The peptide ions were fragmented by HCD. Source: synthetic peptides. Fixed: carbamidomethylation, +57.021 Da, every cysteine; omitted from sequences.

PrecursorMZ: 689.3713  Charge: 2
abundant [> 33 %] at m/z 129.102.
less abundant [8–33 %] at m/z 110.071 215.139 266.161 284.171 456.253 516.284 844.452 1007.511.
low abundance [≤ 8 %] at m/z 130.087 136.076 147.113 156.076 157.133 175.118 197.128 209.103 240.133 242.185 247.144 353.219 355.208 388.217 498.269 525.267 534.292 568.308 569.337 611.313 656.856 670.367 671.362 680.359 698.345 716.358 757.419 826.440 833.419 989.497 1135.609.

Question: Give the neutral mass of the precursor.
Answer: Computed: 1376.728 Da. Method: (m/z − 1.00728) × 2.

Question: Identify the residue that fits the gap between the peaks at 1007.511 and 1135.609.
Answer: Subtraction gives 128.098, which matches the residue mass of lysine (K) (128.095).

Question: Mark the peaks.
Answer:
147.113 y1
284.171 y2
355.208 y3
456.253 y4
569.337 y5
757.419 y7
844.452 y8
1007.511 y9
1135.609 y10
568.308 y10^2
534.292 b4
129.102 y1-H2O
130.087 y1-NH3
266.161 y2-H2O
826.440 y8-H2O
989.497 y9-H2O
353.219 b3-H2O
516.284 b4-H2O
215.139 a2
680.359 precursor-H2O^2
209.103 AH internal
242.185 LK internal
110.071 H immonium
136.076 Y immonium

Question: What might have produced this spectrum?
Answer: ELKYSSTLTAHK (0.99)

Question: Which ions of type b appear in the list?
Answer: b4.

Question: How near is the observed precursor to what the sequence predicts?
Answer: Since the calculated m/z is 689.3723, the error works out to -1.4 ppm.

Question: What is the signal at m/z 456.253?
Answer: The ion observed at m/z 456.253 is y4. It represents the last 4 residues (TAHK), charge 1+.